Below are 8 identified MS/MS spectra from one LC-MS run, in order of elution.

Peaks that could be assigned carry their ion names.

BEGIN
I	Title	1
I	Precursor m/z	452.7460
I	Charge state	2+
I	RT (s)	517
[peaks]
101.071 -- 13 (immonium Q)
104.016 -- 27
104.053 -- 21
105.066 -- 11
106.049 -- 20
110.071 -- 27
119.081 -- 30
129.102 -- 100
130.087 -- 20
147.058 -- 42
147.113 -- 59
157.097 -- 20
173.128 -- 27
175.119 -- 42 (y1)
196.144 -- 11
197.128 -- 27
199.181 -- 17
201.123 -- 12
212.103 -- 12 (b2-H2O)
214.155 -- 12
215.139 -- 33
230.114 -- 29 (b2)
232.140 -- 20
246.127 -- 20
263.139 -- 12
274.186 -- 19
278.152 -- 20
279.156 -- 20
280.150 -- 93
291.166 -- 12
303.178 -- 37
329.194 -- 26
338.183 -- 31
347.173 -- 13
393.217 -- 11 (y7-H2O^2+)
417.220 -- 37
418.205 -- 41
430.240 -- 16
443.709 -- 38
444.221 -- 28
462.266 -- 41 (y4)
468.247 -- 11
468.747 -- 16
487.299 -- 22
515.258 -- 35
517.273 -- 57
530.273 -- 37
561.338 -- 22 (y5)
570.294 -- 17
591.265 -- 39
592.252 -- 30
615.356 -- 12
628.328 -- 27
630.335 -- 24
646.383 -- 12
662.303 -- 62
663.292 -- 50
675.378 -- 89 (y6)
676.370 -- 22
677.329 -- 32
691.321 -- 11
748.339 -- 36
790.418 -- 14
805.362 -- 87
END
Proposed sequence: TQNVSVTR
How sure: 0.90
Bonds covered: 4 of 7

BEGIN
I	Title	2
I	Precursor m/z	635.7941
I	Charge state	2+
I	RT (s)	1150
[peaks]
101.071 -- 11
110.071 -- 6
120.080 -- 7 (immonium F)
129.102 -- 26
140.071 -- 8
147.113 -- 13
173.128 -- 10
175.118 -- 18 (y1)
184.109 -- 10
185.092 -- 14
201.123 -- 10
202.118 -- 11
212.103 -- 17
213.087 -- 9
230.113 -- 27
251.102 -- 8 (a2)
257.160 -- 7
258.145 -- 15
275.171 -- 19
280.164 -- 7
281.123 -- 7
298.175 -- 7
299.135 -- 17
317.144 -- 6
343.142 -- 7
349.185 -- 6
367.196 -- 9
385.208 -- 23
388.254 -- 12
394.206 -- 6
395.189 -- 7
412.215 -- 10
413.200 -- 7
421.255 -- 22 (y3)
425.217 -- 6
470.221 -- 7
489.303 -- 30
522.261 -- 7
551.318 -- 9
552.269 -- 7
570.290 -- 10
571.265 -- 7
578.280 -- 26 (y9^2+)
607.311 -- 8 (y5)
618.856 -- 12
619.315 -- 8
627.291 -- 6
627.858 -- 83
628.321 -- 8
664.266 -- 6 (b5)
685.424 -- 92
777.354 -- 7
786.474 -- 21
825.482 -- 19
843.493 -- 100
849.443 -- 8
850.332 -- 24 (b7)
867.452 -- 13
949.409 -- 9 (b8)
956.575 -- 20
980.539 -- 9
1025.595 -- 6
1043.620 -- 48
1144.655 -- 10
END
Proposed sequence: DYNRDADVFR
How sure: 0.90
Bonds covered: 5 of 9

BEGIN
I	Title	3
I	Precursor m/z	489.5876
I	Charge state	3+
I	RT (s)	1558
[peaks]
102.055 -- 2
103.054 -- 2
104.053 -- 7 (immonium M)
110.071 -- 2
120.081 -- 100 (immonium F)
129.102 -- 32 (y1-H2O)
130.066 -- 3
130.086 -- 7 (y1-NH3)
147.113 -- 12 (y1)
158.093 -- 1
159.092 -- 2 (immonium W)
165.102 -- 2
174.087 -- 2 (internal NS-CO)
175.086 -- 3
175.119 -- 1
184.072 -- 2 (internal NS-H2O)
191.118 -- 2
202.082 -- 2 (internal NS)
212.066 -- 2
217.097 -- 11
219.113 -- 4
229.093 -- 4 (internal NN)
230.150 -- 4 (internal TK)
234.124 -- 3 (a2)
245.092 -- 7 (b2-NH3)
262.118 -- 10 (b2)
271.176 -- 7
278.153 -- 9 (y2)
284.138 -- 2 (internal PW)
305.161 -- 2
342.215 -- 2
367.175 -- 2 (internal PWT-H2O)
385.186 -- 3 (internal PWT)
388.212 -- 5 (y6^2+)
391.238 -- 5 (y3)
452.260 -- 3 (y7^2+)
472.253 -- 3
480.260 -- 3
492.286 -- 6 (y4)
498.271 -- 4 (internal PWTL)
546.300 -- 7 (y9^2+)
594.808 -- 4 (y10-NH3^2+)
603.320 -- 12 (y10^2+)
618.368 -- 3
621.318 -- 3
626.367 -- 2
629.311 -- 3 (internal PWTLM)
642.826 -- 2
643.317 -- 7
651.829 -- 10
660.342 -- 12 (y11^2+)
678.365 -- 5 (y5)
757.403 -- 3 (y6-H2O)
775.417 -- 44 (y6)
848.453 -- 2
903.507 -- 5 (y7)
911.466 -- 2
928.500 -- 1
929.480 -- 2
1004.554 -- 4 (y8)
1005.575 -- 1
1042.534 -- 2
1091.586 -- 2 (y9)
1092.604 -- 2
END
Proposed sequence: FNNSTKPWTLMK
How sure: 0.99
Bonds covered: 11 of 11

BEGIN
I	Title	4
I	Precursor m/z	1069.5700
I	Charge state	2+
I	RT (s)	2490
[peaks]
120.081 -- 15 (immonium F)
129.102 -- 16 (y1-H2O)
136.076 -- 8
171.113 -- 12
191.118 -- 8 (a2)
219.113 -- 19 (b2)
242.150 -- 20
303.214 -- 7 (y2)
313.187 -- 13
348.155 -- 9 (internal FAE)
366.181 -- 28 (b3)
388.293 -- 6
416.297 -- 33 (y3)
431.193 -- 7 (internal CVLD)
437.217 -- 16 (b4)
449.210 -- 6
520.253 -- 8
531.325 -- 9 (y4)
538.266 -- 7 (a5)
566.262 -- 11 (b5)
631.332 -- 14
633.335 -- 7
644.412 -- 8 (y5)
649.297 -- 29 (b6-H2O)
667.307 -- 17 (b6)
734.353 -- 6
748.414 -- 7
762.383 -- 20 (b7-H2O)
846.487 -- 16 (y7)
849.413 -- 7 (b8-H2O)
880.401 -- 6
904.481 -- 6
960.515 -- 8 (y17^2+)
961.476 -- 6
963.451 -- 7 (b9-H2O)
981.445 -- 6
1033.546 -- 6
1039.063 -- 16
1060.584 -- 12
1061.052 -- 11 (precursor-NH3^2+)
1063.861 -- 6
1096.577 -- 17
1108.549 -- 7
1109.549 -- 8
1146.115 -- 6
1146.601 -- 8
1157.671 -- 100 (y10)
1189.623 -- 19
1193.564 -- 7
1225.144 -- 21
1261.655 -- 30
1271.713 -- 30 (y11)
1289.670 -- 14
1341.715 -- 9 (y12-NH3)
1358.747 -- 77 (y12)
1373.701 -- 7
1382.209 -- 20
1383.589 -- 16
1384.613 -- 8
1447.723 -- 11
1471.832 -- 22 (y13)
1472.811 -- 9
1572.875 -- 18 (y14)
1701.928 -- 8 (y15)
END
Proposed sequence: AFFAETISNPTLCVLDIRK
How sure: 0.99
Bonds covered: 13 of 18

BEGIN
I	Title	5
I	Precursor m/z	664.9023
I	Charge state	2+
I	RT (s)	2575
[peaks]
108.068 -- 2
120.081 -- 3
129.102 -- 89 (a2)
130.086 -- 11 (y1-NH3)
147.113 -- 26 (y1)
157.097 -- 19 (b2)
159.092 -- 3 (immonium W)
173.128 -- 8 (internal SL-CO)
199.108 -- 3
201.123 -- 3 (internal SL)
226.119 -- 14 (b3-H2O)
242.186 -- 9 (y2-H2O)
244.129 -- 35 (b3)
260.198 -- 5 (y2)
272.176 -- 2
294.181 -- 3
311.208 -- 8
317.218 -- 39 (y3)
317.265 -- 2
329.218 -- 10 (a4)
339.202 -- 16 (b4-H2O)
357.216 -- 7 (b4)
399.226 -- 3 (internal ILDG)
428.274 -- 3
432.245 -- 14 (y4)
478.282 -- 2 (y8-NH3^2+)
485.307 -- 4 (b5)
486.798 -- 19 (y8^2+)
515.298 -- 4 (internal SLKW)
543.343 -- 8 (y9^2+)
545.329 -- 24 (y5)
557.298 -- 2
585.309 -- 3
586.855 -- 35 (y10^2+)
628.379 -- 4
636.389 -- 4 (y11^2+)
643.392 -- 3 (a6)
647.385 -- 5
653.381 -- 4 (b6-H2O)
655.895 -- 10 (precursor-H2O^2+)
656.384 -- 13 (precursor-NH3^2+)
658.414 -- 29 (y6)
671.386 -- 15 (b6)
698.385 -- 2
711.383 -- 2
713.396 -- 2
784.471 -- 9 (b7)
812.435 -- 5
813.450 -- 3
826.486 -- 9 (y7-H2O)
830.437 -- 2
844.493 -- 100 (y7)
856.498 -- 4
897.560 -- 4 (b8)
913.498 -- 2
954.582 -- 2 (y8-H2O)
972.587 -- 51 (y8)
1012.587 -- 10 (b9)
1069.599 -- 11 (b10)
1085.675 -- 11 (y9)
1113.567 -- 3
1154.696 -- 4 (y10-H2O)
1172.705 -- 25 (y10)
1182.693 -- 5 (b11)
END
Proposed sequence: GVSLKWILDGLK
How sure: 0.99
Bonds covered: 11 of 11

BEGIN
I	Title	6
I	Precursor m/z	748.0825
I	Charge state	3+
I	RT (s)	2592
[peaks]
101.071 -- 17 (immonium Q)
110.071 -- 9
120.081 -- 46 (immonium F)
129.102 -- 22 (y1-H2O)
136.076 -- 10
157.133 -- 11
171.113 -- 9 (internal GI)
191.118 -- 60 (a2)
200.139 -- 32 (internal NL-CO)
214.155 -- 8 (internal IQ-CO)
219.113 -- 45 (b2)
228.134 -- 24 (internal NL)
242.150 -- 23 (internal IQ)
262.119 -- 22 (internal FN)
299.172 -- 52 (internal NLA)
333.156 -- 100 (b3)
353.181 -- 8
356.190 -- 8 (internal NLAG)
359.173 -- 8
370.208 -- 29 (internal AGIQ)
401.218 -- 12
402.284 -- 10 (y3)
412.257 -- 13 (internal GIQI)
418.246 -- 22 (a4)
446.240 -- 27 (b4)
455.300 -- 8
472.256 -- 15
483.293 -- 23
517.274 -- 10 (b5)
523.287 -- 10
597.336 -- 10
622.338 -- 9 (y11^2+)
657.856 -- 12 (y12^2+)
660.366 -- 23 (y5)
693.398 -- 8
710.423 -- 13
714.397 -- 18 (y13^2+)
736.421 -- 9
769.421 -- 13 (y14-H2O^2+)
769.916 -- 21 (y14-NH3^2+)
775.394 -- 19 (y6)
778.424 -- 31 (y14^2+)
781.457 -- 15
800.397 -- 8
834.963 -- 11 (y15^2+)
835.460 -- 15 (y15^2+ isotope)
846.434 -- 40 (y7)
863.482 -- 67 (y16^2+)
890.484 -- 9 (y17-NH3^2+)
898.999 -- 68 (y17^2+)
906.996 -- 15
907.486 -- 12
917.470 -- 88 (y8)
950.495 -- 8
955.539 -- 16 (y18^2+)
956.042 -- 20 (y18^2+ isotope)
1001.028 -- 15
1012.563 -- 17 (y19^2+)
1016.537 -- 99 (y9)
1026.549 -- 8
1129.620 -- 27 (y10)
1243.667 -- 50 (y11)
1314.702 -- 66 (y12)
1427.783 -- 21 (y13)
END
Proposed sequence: AFNLAGIQIANIVAADEEVRK
How sure: 0.99
Bonds covered: 16 of 20

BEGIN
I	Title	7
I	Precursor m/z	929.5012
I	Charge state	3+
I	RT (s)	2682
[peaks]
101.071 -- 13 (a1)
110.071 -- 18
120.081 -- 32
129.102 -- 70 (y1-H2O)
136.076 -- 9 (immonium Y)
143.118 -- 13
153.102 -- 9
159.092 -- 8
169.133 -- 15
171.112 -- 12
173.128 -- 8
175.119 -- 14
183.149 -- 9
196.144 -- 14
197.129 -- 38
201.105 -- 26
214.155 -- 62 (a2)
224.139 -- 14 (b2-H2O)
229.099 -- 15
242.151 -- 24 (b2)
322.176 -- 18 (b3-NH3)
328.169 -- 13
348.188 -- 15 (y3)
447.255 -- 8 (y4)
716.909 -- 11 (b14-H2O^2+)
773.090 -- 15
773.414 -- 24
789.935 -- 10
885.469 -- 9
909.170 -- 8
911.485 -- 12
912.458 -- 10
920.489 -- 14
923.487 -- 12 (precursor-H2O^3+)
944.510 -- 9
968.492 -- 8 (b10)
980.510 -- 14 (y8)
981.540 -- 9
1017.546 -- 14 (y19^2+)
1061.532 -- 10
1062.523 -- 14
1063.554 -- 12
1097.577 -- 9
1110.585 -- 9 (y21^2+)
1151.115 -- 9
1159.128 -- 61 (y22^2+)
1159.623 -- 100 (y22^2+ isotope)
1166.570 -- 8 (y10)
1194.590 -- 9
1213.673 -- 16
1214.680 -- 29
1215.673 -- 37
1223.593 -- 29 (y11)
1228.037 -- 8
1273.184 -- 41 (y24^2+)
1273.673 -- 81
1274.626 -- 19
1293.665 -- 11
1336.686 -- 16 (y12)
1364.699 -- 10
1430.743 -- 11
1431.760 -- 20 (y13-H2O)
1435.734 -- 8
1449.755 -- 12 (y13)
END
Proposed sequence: QLPMPSVSGAQIKLLGADYEQLVNSK
How sure: 0.90
Bonds covered: 12 of 25

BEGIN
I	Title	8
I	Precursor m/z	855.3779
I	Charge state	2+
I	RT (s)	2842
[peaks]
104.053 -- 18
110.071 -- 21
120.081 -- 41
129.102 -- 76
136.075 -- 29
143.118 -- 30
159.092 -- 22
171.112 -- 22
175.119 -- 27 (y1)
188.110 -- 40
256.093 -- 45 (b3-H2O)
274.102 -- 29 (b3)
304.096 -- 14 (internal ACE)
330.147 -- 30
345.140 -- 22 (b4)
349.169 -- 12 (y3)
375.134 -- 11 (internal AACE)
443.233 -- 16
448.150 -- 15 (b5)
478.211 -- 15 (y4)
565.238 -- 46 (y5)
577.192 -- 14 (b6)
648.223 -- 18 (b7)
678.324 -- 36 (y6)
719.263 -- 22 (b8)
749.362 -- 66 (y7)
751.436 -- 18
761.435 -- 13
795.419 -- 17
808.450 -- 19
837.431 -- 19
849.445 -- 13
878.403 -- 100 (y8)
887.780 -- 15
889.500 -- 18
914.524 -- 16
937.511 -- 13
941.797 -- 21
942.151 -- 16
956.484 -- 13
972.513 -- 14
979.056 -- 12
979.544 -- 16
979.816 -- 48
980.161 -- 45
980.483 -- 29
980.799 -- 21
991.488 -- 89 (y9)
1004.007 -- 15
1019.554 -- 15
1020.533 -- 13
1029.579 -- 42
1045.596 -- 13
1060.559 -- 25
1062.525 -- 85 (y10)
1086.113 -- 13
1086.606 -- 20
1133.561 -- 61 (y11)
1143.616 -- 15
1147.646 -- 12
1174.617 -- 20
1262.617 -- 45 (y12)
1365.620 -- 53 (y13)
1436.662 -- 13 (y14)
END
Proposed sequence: DSAACEAALEALSECAR
How sure: 0.99
Bonds covered: 13 of 16

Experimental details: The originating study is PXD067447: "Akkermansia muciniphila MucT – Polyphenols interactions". Source species: Akkermansia muciniphila ATCC BAA-835. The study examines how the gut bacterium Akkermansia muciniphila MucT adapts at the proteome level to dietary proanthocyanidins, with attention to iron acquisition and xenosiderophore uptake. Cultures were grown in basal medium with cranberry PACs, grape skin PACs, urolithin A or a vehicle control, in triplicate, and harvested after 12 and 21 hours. Recorded for this sample: strain: MucT (ATCC BAA-835); material: cells; medium: basal medium; treatment: vehicle control; time: 21 h. The digesting enzyme was trypsin. Setup: Orbitrap Exploris 480, HCD.